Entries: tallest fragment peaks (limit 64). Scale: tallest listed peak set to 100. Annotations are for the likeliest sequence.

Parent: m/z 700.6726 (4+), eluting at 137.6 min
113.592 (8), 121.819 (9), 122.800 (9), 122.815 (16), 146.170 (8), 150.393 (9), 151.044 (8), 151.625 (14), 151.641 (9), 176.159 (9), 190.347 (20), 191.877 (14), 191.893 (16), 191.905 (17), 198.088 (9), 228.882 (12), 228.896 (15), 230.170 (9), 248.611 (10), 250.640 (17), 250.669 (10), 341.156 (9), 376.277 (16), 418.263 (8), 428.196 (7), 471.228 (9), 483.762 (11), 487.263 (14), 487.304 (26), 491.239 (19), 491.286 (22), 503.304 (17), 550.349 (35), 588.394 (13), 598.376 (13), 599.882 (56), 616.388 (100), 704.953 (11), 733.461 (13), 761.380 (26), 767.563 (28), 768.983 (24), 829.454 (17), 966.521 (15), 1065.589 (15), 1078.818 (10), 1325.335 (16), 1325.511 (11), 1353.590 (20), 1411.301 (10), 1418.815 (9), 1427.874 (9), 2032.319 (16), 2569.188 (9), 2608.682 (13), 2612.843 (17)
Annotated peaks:
y7: 829.454
y8: 966.521
y8^2+: 483.762
y9: 1065.589
b7^2+: 550.349
b8^2+: 599.882
b10^2+: 704.953
b11^2+: 733.461
b12^2+: 768.983
cleaved tag: 230.170
Best candidate: (tmt)-K(tmt)AAAIGEVPIGAVVVHDQQIIGR
How sure: 0.90
Modifications: a TMT 6/10/11-plex tag on the N-terminus and a TMT 6/10/11-plex tag on K1 | Share of listed intensity explained: 23% | Backbone bonds with an ion: 8 of 22 | Measured neutral mass: 2798.661 Da

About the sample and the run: Source organism: Lacticaseibacillus rhamnosus. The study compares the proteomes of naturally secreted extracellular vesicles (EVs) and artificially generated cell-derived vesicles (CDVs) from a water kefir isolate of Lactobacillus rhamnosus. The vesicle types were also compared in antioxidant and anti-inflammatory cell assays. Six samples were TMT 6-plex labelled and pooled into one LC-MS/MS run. Sample conditions: strain: BS-Pro-8 (KCTC 15876BP); material: bacterial vesicles (extracellular vesicles and cell-derived vesicles, pooled); method: TMT 6-plex, nano-LC C18, Orbitrap Exploris 480; tmt channels: extracellular vesicles and cell-derived vesicles. Proteins were proteolysed with trypsin. For these spectra the fragmentation method was HCD.